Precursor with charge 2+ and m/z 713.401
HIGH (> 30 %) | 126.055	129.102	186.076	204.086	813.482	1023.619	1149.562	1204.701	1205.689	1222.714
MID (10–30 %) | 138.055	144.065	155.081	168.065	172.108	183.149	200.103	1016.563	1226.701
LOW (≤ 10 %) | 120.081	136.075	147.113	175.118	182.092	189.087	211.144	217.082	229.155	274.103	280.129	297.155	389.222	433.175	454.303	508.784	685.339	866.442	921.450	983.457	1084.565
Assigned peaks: -
Proposed peptides: none found
Neutral mass: 1424.787 Da

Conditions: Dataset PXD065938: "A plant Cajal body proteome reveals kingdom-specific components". Species of origin: Nicotiana benthamiana. Experimental condition: material: leaf nuclear fractions and isolated Cajal bodies; extract: fluorescence-activated sorted nuclei and particles, crosslink reversed; method: label-free, Orbitrap Exploris 480, top20 HCD; pooled peak list. Protein cleavage by trypsin. Note that fragments of known charge are reported as if singly charged.